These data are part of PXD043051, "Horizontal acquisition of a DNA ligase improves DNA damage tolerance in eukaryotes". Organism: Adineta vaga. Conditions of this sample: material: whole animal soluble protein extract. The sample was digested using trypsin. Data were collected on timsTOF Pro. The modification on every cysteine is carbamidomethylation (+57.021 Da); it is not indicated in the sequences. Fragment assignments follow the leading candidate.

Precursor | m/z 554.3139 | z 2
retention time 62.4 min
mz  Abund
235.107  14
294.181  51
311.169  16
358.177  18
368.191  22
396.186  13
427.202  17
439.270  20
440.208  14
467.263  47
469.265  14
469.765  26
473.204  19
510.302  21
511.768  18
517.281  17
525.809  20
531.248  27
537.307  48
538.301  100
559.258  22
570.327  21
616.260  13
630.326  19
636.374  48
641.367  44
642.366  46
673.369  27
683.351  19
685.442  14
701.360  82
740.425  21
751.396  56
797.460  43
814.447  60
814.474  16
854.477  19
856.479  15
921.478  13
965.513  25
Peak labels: y2 +FK 294.18, y4 +YL 570.33, y5 +A 641.37, y6 +V 740.43, y7 +G 797.46, y8 +G 854.48, y9^2+ +T[Dehydrated] 469.27, y10^2+ +L 525.81, b4 311.17, b5 +G 368.19, b6 +V 467.26, b7 +A 538.30, b8 +Y 701.36, b9 +L 814.45, y10-17^2+ 517.28, b8-18 683.35, a6 439.27, a7 510.30, a8 673.37, int AY 235.11
Putative peptide: GLT[Dehydrated]GGVAYLFK
Certainty: 0.90
Chemical formula: C54H82N12O13
Monoisotopic mass: 1106.6124 Da
Matched intensity: 58%
Backbone bonds with an ion: 9 of 10
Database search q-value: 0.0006
Residues whose order the peaks leave open: F10-K11